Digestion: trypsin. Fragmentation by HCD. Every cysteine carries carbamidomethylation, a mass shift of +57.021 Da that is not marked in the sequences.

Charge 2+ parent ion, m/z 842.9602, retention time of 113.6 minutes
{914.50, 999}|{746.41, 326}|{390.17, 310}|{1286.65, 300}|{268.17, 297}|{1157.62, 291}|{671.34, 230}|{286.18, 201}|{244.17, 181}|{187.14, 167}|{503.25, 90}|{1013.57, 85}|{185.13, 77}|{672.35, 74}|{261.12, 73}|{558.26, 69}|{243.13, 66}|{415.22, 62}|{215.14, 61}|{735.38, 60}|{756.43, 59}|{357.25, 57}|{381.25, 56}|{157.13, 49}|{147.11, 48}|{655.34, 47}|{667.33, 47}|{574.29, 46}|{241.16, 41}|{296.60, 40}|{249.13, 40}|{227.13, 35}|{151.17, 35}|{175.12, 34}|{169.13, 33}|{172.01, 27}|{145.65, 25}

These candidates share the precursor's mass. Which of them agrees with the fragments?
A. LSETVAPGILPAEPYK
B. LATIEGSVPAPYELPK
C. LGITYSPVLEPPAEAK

LATIEGSVPAPYELPK, option B. The matched b and y ions number 1 for A, 11 for B and 1 for C.

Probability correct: 99%
Fragment annotation: y1 = 147.11, y2 = 244.17, y3 = 357.25, y6 = 746.41, y8 = 914.50, y9 = 1013.57, y11 = 1157.62, y12 = 1286.65, b2 = 185.13, b3 = 286.18, b7 = 672.35, b3-H2O = 268.17, b4-H2O = 381.25, a2 = 157.13, internal TI-CO = 187.14, internal TI = 215.14, internal IE = 243.13, internal PY = 261.12, internal PYE = 390.17, internal ATIE = 415.22, internal PAPYE = 558.26, internal PAPYEL = 671.34